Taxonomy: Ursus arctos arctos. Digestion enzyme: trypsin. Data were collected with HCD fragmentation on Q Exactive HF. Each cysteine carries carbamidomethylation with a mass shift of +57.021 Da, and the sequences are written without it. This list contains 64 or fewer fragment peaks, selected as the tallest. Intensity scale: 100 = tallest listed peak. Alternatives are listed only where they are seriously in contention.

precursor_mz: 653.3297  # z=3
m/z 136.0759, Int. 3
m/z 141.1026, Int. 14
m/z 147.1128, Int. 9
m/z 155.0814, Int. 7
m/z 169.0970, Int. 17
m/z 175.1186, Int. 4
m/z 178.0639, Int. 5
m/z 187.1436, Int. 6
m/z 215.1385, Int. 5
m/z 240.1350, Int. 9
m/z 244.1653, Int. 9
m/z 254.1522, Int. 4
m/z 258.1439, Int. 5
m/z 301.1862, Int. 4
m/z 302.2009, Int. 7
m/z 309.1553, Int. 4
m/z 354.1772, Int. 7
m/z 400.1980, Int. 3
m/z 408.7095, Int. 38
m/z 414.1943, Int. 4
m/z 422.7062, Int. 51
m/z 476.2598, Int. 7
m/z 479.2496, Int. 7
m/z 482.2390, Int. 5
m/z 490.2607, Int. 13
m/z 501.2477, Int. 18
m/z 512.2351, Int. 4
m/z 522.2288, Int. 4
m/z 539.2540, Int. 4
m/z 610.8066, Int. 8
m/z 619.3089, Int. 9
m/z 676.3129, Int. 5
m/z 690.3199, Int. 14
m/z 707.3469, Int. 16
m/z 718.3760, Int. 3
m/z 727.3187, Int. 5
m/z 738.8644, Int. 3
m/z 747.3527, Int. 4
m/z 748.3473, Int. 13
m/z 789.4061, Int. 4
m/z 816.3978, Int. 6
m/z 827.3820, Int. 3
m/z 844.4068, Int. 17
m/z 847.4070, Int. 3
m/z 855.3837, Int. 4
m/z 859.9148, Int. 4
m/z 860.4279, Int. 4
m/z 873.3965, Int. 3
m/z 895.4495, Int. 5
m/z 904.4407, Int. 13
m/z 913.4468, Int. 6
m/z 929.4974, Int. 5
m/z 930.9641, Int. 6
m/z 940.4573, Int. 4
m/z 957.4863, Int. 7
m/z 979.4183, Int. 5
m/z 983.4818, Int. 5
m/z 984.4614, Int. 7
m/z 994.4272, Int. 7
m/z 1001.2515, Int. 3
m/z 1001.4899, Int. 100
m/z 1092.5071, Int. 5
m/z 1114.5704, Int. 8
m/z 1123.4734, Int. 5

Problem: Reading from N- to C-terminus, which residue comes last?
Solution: That is lysine (K).

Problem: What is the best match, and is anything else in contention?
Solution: PAANQGPAHLPGVEESQQK
Reliability: 0.99

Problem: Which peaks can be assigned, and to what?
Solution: {"a2": 141.1026, "y1": 147.1128, "GP internal": 155.0814, "b2": 169.0970, "b3": 240.1350, "PGV internal": 254.1522, "y2-NH3": 258.1439, "b4": 354.1772, "b9-NH3^2+": 414.1943, "b9^2+": 422.7062, "b10^2+": 479.2496, "b5": 482.2390, "y4": 490.2607, "y9^2+": 501.2477, "PGVEE internal": 512.2351, "b6-NH3": 522.2288, "b6": 539.2540, "y5": 619.3089, "b8-NH3": 690.3199, "b8": 707.3469, "y14^2+": 738.8644, "y6": 748.3473, "b9-NH3": 827.3820, "b9": 844.4068, "y7": 847.4070, "y16^2+": 859.9148, "y17^2+": 895.4495, "y8": 904.4407, "a10": 929.4974, "y18^2+": 930.9641, "b10-NH3": 940.4573, "b10": 957.4863, "y9-H2O": 983.4818, "y9-NH3": 984.4614, "y9": 1001.4899, "y10": 1114.5704}

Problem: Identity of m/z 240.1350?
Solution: The ion observed at m/z 240.1350 is b3. It represents the first 3 residues (PAA), charge 1+.